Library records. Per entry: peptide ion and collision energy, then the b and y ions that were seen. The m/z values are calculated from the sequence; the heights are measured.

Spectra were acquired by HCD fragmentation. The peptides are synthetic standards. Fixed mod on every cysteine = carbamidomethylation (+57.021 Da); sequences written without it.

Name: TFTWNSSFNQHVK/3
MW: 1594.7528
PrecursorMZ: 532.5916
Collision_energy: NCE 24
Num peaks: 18
147.113 50 y1
246.181 30 y2
249.123 230 b2
350.171 30 b3
383.240 20 y3
386.709 20 y6^2
430.225 20 y7^2
473.741 30 y8^2
511.299 10 y4
530.762 130 y9^2
623.802 190 y10^2
625.342 60 y5
674.326 999 y11^2
747.860 70 y12^2
772.410 60 y6
859.442 50 y7
946.474 70 y8
1060.517 120 y9

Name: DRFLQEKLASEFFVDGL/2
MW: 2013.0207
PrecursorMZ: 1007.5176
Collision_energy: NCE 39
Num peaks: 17
132.102 130 y1
189.123 140 y2
272.135 200 b2
304.150 110 y3
419.204 140 b3
515.788 190 b8^2
532.288 420 b4
551.306 130 b9^2
659.344 80 b11^2
660.346 569 b5
732.878 40 b12^2
789.389 949 b6
806.412 999 b13^2
917.484 559 b7
1030.568 150 b8
1101.605 200 b9
1317.680 120 b11

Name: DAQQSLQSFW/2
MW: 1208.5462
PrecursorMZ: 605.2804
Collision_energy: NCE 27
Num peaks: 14
187.071 70 b2
205.097 999 y1
315.130 110 b3
352.166 260 y2
439.198 80 y3
443.188 150 b4
530.221 150 b5
567.256 90 y4
643.305 150 b6
680.340 30 y5
767.372 10 y6
771.363 90 b7
858.395 180 b8
1005.464 70 b9

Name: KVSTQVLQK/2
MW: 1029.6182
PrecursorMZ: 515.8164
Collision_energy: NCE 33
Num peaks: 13
147.113 237 y1
228.171 75 b2
275.171 175 y2
388.255 187 y3
487.324 100 y4
544.309 62 b5
615.382 112 y5
643.377 150 b6
716.430 125 y6
756.461 162 b7
803.462 999 y7
884.520 87 b8
902.531 387 y8

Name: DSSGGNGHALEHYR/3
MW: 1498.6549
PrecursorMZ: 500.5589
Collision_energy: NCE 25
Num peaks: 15
175.119 20 y1
203.066 190 b2
338.182 20 y2
394.706 10 y6^2
463.236 20 y7^2
475.241 30 y3
491.746 50 y8^2
548.768 50 y9^2
577.279 130 y10^2
604.284 20 y4
605.789 579 y11^2
649.305 999 y12^2
692.821 30 y13^2
717.368 30 y5
788.405 30 y6

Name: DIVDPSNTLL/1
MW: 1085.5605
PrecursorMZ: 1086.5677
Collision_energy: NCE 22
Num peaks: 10
229.118 20 b2
443.214 40 b4
460.277 10 y4
540.266 40 b5
644.361 999 y6
741.341 180 b7
759.388 490 y7
842.389 619 b8
858.457 140 y8
955.473 769 b9

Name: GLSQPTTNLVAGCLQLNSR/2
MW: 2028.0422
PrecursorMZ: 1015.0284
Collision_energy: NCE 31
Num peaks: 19
171.113 209 b2
175.119 58 y1
258.145 58 b3
262.151 70 y2
376.194 81 y3
386.203 46 b4
489.278 139 y4
617.337 105 y5
730.421 81 y6
822.430 163 y15^2
890.451 105 y7
947.473 523 y8
1018.510 999 y9
1117.578 639 y10
1230.662 279 y11
1344.705 267 y12
1445.753 221 y13
1546.801 105 y14
1643.853 767 y15

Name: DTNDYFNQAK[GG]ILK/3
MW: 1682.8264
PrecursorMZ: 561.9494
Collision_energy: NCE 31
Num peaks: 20
147.113 819 y1
217.082 699 b2
260.197 559 y2
331.125 120 b3
343.732 70 y5^2
373.281 490 y3
446.152 280 b4
464.782 110 y7^2
538.317 320 y8^2
609.215 160 b5
615.419 929 y4
619.848 200 y9^2
677.362 230 y10^2
686.456 999 y5
734.383 200 y11^2
756.284 80 b6
814.515 549 y6
928.557 769 y7
1075.626 500 y8
1238.689 100 y9

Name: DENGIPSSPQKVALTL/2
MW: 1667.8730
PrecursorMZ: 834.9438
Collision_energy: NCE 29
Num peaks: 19
132.102 40 y1
233.150 240 y2
245.077 130 b2
346.234 30 y3
359.120 90 b3
416.141 999 b4
435.276 10 y8^2
529.225 180 b5
570.835 80 y11^2
626.812 20 b12^2
644.434 40 y6
662.331 60 b13^2
769.396 40 b15^2
869.545 100 y8
956.578 40 y9
1043.609 20 y10
1140.662 819 y11
1252.617 30 b12
1323.654 50 b13